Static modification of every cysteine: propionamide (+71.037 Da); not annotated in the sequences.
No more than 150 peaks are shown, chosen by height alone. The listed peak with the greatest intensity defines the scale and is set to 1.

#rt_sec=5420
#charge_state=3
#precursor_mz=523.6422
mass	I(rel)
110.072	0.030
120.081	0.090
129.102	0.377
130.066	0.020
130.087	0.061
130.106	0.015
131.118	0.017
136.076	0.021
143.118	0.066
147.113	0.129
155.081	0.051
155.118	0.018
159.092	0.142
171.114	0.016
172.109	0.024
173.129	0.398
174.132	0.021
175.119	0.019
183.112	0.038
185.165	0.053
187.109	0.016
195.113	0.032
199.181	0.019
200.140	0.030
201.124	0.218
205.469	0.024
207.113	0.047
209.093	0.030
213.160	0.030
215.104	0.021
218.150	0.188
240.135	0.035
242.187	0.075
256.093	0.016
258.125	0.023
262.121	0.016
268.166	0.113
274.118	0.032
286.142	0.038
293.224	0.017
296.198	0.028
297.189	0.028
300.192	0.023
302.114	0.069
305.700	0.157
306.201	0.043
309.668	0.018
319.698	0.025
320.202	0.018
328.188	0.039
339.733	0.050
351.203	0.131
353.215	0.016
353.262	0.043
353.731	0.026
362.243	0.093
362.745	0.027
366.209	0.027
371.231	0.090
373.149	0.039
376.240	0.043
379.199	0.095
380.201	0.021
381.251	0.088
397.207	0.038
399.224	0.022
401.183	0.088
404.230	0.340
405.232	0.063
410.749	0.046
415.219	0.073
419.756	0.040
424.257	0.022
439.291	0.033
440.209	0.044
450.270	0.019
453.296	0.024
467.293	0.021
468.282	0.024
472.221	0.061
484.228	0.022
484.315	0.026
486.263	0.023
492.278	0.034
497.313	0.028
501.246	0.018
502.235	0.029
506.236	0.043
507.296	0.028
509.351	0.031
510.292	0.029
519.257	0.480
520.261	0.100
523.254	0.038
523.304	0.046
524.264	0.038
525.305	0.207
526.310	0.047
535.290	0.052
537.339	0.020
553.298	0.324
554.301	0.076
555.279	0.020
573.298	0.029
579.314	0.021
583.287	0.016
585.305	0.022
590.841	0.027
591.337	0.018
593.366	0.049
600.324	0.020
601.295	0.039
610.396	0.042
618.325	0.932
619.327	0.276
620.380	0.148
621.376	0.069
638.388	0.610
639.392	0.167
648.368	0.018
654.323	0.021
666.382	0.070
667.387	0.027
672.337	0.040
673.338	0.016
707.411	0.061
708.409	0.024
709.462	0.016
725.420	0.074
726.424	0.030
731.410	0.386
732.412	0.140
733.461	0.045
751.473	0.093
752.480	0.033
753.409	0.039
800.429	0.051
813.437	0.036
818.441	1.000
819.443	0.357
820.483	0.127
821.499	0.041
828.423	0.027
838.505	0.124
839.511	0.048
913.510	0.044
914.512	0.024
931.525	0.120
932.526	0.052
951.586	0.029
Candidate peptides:
  LKEPGLLSLVDWAK 99%
Modifications: none; Formula: C74H121N17O20; Monoisotopic mass: 1567.8974 Da; Precursor error: +4.7 ppm; Cleavages seen: 12 of 13; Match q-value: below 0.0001; Neutral mass: 1567.905 Da; Order not shown by the fragments: L1-K2
Annotated peaks: y1+ at 147.113, y2+ at 218.150, y3+ at 404.230, y4+ at 519.257, y5+ at 618.325, y5++ at 309.668, y6+ at 731.410, y6++ at 366.209, y7+ at 818.441, y8+ at 931.525, b2+ at 242.187, b3+ at 371.231, b4+ at 468.282, b5+ at 525.305, b6+ at 638.388, b6++ at 319.698, b7+ at 751.473, b7++ at 376.240, b8+ at 838.505, b8++ at 419.756, b9+ at 951.586, y1-H2O+ at 129.102, y1-NH3+ at 130.087, y2-H2O+ at 200.140, y2-NH3+ at 201.124, y4-H2O+ at 501.246, y4-NH3+ at 502.235, y5-NH3+ at 601.295, y7-H2O+ at 800.429, y8-H2O+ at 913.510, y11-H2O++ at 590.841, b3-H2O+ at 353.215, b4-H2O+ at 450.270, b5-H2O+ at 507.296, b6-H2O+ at 620.380, b7-H2O+ at 733.461, b8-H2O++ at 410.749, b9-H2O++ at 467.293, a5+ at 497.313, a6+ at 610.396, int(GL-CO) at 143.118, int(PG) at 155.081, int(GL) at 171.114, int(LV-CO) at 185.165, int(VD-CO) at 187.109, int(LV) at 213.160, int(VD) at 215.104, int(WA) at 258.125, int(PGL) at 268.166, int(DW-CO) at 274.118, int(SLV) at 300.192, int(DW) at 302.114, int(LVD) at 328.188, int(DWA) at 373.149, int(PGLL) at 381.251, int(EPGL) at 397.207, int(VDW) at 401.183, int(SLVD) at 415.219, int(VDWA) at 472.221, W immonium at 159.092, y1-H2O+ iso1 at 130.106, b6++ iso1 at 320.202, y3+ iso1 at 405.232, y4+ iso1 at 520.261, b5+ iso1 at 526.310, y5+ iso1 at 619.327, b6+ iso1 at 639.392, y6+ iso1 at 732.412, b7+ iso1 at 752.480, y7+ iso1 at 819.443, b8+ iso1 at 839.511, y8-H2O+ iso1 at 914.512, y8+ iso1 at 932.526

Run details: The sample was obtained from Homo sapiens. Digestion was done with trypsin. Fragmentation: HCD; instrument: Q Exactive HF.